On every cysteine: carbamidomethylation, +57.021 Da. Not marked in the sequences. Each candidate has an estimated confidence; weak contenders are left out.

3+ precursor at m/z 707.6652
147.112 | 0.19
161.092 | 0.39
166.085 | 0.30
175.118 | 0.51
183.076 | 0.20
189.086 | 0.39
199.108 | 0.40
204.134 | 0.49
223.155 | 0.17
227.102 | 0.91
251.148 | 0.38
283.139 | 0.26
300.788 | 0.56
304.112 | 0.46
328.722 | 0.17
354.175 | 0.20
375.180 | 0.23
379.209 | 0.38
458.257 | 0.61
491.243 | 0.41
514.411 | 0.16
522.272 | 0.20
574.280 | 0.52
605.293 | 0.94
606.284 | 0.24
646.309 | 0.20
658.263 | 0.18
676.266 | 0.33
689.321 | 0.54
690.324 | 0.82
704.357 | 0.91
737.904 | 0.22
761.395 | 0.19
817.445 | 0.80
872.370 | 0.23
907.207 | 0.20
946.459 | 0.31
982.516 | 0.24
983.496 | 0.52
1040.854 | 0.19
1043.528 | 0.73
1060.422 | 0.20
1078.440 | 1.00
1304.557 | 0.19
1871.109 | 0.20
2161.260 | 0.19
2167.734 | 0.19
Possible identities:
#1 TSDVKDSETDPELVNTGEGK (0.99)
Modifications: none
Formula: C86H141N23O39
Mass error: -0.9 ppm
Explained intensity: 48%
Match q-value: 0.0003
Neutral mass: 2119.974 Da
Order not fixed by the main ion series: T1-S2, V4-D6, S7-D10, P11-E12, T16-E18
What each peak is:
- y1, 147.112
- a2, 161.092
- b2, 189.086
- PE-CO internal, 199.108
- y2, 204.134
- PE internal, 227.102
- b3, 304.112
- y5, 491.243
- y10^2+, 522.272
- y6, 605.293
- b6, 646.309
- y7, 704.357
- y8, 817.445
- y10, 1043.528
- b10-H2O, 1060.422
- b10, 1078.440
- b12, 1304.557

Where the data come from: Organism of origin: Rattus norvegicus. The study asks how long-term dietary disulfiram changes the liver proteome in relation to its anti-obesity effects. Male Sprague-Dawley rats were fed standard diet alone or supplemented with a low or high dose of disulfiram for 12 weeks (8 per group). Livers were analysed by label-free proteomics. Conditions of this sample: strain: Sprague-Dawley; material: liver; treatment: none (standard diet alone); dose: 0 mg/kg body weight; medium: standard diet; time: 12 weeks. The proteins had been digested by trypsin. Mass spectrometer Q Exactive, fragmentation HCD.